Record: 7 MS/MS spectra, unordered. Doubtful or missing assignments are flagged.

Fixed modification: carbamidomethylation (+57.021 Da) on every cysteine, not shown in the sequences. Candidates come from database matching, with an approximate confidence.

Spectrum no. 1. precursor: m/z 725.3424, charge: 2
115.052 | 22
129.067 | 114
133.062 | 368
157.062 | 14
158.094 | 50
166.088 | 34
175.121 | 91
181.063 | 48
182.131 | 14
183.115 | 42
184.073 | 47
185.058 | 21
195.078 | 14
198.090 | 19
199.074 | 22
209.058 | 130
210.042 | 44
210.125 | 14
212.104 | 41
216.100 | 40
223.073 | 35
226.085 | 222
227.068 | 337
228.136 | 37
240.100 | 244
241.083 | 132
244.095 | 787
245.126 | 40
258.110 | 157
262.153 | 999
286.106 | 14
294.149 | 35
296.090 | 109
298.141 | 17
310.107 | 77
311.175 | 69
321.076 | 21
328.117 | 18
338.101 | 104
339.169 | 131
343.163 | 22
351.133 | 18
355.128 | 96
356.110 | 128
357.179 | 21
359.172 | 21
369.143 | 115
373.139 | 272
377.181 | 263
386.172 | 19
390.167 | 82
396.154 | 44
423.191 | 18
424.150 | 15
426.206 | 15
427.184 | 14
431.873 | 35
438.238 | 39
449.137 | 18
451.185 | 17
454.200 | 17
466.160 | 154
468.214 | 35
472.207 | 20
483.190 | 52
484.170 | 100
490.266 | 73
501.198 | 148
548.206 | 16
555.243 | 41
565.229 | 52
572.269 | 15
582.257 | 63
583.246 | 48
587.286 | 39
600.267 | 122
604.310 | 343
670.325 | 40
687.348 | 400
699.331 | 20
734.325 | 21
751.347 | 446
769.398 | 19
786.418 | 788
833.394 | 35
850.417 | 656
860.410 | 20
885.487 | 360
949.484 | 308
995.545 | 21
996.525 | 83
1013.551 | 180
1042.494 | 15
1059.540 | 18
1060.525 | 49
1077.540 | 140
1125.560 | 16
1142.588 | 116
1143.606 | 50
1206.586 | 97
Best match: DQEQVVM[Oxidation]NLDSR 99%
Bonds covered: 10 of 11; Neutral mass: 1448.670 Da
Peak assignments: y1 = 175.121; y2 = 262.153; y3 = 377.181; y4 = 490.266; y5 = 604.310; y6 = 751.347; y7 = 850.417; y8 = 949.484; y9 = 1077.540; y10 = 1206.586; b2 = 244.095; b3 = 373.139; b4 = 501.198; b5 = 600.267; b6 = 699.331; y1-17 = 158.094; y2-17 = 245.126; y3-18 = 359.172; y5-17 = 587.286; y6-64 = 687.348; y6-17 = 734.325; y7-64 = 786.418; y7-17 = 833.394; y8-64 = 885.487; y9-64 = 1013.551; y9-18 = 1059.540; y9-17 = 1060.525; y10-64 = 1142.588; b2-18 = 226.085; b2-17 = 227.068; b3-18 = 355.128; b3-17 = 356.110; b4-18 = 483.190; b4-17 = 484.170; b5-18 = 582.257; b5-17 = 583.246; a2 = 216.100; a5 = 572.269; internal QV = 228.136; internal QE-18 = 240.100; internal QE = 258.110; internal EQV-18 = 339.169; internal NLD = 343.163; internal EQV = 357.179; internal QEQ = 386.172

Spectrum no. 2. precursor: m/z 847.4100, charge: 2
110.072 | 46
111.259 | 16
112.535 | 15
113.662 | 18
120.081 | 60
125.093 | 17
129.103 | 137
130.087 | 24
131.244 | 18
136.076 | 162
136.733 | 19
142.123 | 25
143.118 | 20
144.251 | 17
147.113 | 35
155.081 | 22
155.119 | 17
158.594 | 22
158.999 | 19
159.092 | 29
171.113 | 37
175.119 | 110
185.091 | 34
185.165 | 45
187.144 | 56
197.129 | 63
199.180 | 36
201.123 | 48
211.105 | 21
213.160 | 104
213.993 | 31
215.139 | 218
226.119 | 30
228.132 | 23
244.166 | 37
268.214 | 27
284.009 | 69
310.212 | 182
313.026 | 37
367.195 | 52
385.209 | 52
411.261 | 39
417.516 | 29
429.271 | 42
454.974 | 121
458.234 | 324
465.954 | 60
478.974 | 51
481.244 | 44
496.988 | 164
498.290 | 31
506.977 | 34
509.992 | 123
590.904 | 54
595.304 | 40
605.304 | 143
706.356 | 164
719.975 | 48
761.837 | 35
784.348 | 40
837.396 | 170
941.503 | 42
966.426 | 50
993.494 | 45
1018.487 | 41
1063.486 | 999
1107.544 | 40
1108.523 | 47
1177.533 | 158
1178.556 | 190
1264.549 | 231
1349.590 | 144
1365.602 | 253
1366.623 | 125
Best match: LTITSNPEMTFPGER via the M+1 peak 90%
Bonds covered: 11 of 14; Neutral mass: 1692.805 Da (M+1 peak)
Peak assignments: y1 = 175.119; y4 = 458.234; y5 = 605.304; y6 = 706.356; y7 = 837.396; y8 = 966.426; y9 = 1063.486; y10 = 1177.533; y11 = 1264.549; y12 = 1365.602; b2 = 215.139; b4 = 429.271; b2-18 = 197.129; b3-18 = 310.212; b4-18 = 411.261; b5-18 = 498.290; a2 = 187.144; internal PG = 155.081; immonium F = 120.081

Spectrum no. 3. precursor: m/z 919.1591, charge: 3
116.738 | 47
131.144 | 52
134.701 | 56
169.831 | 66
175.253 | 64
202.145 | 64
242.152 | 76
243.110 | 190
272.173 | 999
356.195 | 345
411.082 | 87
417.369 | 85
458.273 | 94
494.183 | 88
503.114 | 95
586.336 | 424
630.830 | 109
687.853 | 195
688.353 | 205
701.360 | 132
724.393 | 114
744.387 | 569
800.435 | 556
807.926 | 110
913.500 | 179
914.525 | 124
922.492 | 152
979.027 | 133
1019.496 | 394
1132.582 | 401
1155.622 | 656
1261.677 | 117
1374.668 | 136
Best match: DGLNSPNHAIIQNLINQLVDQSVPR 99%
Bonds covered: 12 of 24; Neutral mass: 2754.455 Da
Peak assignments: y2 = 272.173; y4 = 458.273; y5 = 586.336; y6 = 701.360; y7 = 800.435; y8 = 913.500; y10 = 1155.622; b10 = 1019.496; b11 = 1132.582; b12(2+) = 630.830; b13 = 1374.668; b13(2+) = 687.853; b14(2+) = 744.387; internal IQ = 242.152; internal QN = 243.110; internal IQN = 356.195; b13(2+) 13C = 688.353

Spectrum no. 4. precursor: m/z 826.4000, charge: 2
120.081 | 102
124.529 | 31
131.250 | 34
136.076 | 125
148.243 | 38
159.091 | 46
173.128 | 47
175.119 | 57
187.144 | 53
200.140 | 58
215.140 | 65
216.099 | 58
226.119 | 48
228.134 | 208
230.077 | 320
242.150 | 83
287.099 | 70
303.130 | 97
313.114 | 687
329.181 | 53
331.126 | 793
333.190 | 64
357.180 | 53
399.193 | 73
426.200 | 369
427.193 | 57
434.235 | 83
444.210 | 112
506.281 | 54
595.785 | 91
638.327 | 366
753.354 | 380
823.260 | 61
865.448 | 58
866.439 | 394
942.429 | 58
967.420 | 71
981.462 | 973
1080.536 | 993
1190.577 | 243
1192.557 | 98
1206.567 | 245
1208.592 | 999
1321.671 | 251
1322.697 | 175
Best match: DNTLQVDIN[Deamidated]GFTTGR 99%
Bonds covered: 11 of 14; Neutral mass: 1650.785 Da
Peak assignments: y1 = 175.119; y3 = 333.190; y4 = 434.235; y6 = 638.327; y7 = 753.354; y8 = 866.439; y9 = 981.462; y10 = 1080.536; y11 = 1208.592; y12 = 1321.671; b2 = 230.077; b3 = 331.126; b4 = 444.210; y11-18 = 1190.577; b3-18 = 313.114; b4-18 = 426.200; a3 = 303.130; internal TL-28 = 187.144; internal QV-28 = 200.140; internal TL = 215.140; internal NT = 216.099; internal QV = 228.134; internal LQ = 242.150; internal NTL = 329.181; immonium F = 120.081

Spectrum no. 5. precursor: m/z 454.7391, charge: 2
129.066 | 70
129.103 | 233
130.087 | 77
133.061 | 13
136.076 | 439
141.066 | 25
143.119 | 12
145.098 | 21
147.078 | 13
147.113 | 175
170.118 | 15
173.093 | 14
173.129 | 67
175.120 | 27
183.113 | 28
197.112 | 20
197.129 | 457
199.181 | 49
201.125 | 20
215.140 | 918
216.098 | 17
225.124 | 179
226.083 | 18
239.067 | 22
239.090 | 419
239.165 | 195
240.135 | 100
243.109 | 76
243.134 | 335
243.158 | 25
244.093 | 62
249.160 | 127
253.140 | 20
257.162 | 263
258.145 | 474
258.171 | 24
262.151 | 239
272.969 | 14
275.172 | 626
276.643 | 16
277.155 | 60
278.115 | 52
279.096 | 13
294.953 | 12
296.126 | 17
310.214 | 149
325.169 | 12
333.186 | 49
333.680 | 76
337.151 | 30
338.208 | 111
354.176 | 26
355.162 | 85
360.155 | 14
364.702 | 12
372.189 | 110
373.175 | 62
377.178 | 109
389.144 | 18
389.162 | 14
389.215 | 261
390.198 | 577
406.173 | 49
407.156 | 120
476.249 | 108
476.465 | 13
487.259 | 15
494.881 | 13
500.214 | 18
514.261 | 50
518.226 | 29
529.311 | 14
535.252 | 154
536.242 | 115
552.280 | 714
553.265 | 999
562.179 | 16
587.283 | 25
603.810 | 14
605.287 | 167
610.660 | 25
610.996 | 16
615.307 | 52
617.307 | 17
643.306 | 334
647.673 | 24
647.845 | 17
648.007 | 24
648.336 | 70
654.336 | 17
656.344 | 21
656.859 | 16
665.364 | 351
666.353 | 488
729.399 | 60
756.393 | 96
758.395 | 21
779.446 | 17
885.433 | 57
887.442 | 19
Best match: ELIYN[Deamidated]QK 99%
Bonds covered: 5 of 6; Neutral mass: 907.464 Da
Peak assignments: y1 = 147.113; y2 = 275.172; y3 = 390.198; y4 = 553.265; y5 = 666.353; y5(2+) = 333.680; b2 = 243.134; y1-18 = 129.103; y1-17 = 130.087; y2-18 = 257.162; y2-17 = 258.145; y3-18 = 372.189; y3-17 = 373.175; y4-18 = 535.252; y4-17 = 536.242; y5-17(2+) = 325.169; b2-18 = 225.124; b3-18 = 338.208; a2 = 215.140; internal N[Deamidated]Q-28 = 216.098; internal N[Deamidated]Q = 244.093; internal IY-28 = 249.160; internal IY = 277.155; internal YN[Deamidated] = 279.096; internal YN[Deamidated]Q = 407.156; immonium Y = 136.076

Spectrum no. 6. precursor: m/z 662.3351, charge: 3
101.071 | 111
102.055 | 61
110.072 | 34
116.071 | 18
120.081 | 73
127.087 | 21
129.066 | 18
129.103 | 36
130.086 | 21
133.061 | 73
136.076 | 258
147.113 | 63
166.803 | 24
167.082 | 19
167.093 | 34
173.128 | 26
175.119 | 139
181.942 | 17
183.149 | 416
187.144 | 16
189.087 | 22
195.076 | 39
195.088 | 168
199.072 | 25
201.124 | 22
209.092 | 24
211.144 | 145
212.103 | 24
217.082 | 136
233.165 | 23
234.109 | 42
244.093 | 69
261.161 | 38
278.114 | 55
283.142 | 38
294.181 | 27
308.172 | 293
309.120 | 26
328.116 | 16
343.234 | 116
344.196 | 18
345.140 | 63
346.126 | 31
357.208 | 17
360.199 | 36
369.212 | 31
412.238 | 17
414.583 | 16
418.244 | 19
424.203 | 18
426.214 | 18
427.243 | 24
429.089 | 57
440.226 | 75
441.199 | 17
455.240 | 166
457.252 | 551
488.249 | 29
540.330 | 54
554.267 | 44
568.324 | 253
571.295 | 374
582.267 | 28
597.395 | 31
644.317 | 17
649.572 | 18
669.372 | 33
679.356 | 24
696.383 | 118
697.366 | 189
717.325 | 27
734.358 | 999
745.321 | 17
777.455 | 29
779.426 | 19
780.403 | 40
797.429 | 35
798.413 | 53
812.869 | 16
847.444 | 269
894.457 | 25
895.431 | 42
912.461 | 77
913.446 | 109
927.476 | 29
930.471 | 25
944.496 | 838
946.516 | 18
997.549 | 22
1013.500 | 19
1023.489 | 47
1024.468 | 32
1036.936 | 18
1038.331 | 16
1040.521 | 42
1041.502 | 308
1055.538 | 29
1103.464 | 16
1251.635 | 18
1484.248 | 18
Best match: GHLFLQ[Deamidated]TDQPIYNPGQR 70%; else GHLFLQTDQ[Deamidated]PIYNPGQR 25%
Neutral mass: 1983.983 Da
Peak assignments (best match): y1 = 175.119; y3 = 360.199; y4 = 457.252; y5 = 571.295; y6 = 734.358; y7 = 847.444; y8 = 944.496; b2 = 195.088; b3 = 308.172; b4 = 455.240; b5 = 568.324; b6 = 697.366; b7 = 798.413; b8 = 913.446; b9 = 1041.502; b11 = 1251.635; y4-17 = 440.226; y5-17 = 554.267; y6-17 = 717.325; y8-17 = 927.476; b6-18 = 679.356; b7-18 = 780.403; b8-18 = 895.431; b9-18 = 1023.489; b9-17 = 1024.468; a2 = 167.093; a4 = 427.243; a5 = 540.330; a6 = 669.372; a9 = 1013.500; internal PI-28 = 183.149; internal TD-28 = 189.087; internal TD-18 = 199.072; internal PI = 211.144; internal NP = 212.103; internal TD = 217.082; internal LF-28 = 233.165; internal DQ = 244.093; internal LF = 261.161; internal YN = 278.114; internal PGQ = 283.142; internal Q[Deamidated]TD-18 = 328.116; internal TDQ = 345.140; internal Q[Deamidated]TD = 346.126; internal PIYN = 488.249; immonium Q = 101.071; immonium H = 110.072; immonium F = 120.081; immonium Y = 136.076

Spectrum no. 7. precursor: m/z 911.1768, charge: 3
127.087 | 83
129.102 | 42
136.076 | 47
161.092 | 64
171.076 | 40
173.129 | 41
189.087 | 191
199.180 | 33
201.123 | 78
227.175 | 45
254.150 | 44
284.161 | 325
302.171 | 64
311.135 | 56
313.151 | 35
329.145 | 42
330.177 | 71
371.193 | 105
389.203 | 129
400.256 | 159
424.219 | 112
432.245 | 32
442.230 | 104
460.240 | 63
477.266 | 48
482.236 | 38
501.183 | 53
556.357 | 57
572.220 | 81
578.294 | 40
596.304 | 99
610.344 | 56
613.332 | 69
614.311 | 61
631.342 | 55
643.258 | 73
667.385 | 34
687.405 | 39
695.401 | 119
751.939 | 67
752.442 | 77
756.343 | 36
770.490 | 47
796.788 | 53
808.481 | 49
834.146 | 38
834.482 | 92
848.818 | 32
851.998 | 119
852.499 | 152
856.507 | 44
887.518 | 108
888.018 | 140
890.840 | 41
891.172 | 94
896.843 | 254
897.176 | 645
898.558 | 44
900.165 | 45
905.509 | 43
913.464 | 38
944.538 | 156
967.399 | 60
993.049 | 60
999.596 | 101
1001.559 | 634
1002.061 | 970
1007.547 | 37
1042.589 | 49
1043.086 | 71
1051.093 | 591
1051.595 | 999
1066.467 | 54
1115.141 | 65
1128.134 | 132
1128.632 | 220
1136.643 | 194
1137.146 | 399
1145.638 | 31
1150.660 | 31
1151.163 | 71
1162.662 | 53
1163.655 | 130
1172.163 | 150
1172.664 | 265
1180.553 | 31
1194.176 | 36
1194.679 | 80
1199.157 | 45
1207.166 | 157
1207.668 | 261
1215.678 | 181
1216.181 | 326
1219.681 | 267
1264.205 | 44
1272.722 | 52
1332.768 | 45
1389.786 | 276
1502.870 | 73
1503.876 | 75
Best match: TSLSAK[Carbamyl]VNNASLIGLGYTQTLRPGVK 99%
Bonds covered: 19 of 25; Neutral mass: 2730.509 Da
Peak assignments: y4 = 400.256; y5 = 556.357; y7 = 770.490; y9 = 999.596; y10 = 1162.662; y11 = 1219.681; y11(2+) = 610.344; y12 = 1332.768; y13 = 1389.786; y13(2+) = 695.401; y14 = 1502.870; y14(2+) = 751.939; y15(2+) = 808.481; y16(2+) = 851.998; y17(2+) = 887.518; y18(2+) = 944.538; y19(2+) = 1001.559; y20(2+) = 1051.093; y21(2+) = 1136.643; y22(2+) = 1172.163; y23(2+) = 1215.678; b2 = 189.087; b3 = 302.171; b4 = 389.203; b5 = 460.240; b6 = 631.342; y1-18 = 129.102; y10-17 = 1145.638; y19-17(2+) = 993.049; y20-17(2+) = 1042.589; y21-17(2+) = 1128.134; y22-17(2+) = 1163.655; y23-17(2+) = 1207.166; b2-18 = 171.076; b3-18 = 284.161; b4-18 = 371.193; b5-18 = 442.230; b6-18 = 613.332; b6-17 = 614.311; a2 = 161.092; a5 = 432.245; precursor-17(3+) = 905.509; internal SL-28 = 173.129; internal LI-28 = 199.180; internal SL = 201.123; internal LI = 227.175; internal PGV = 254.150; internal SAK[Carbamyl] = 330.177; immonium Y = 136.076; y14(2+) 13C = 752.442; y16(2+) 13C = 852.499; y17(2+) 13C = 888.018; y19(2+) 13C = 1002.061; y20-17(2+) 13C = 1043.086; y20(2+) 13C = 1051.595; y21-17(2+) 13C = 1128.632; y21(2+) 13C = 1137.146; y22(2+) 13C = 1172.664; y23-17(2+) 13C = 1207.668; y23(2+) 13C = 1216.181; y14 13C = 1503.876

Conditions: This one is from Homo sapiens. Proteolysis was carried out with trypsin. For these spectra the fragmentation method was HCD.